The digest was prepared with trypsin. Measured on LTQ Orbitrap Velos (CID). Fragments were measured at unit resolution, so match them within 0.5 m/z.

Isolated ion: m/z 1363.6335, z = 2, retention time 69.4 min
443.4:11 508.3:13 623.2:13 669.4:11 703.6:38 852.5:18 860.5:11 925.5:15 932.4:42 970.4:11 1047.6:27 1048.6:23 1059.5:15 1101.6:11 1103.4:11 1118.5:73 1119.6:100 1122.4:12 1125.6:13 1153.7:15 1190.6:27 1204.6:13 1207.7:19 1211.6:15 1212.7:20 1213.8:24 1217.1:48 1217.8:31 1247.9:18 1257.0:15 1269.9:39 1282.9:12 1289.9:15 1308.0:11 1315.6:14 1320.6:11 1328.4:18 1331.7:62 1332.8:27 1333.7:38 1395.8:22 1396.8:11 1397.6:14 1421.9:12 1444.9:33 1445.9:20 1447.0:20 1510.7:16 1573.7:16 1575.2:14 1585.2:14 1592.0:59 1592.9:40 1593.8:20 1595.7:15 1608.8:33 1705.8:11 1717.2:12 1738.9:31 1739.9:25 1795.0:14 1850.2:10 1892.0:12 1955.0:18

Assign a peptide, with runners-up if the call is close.
TSNPNSATSQFFINVADNDFLNPGR (0.99)

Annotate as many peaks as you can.
y4 = 443.4, y6 = 703.6, b9 = 860.5, y8 = 932.4, b10-18 = 970.4, y9 = 1047.6, y10-17 = 1101.6, y10 = 1118.5, y22^2 = 1212.7, y11 = 1217.8, y23^2 = 1269.9, b12 = 1282.9, y12 = 1331.7, y12 isotope = 1332.8, b13 = 1395.8, b13 isotope = 1396.8, y13 = 1444.9, y13 isotope = 1445.9, y14 = 1592.0, y14 isotope = 1592.9, b15 = 1608.8, y15 = 1738.9, y15 isotope = 1739.9, b17 = 1795.0, b18-17 = 1892.0

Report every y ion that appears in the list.
y4, y6, y8, y9, y10, y11, y12, y13, y14, y15, y22 and y23.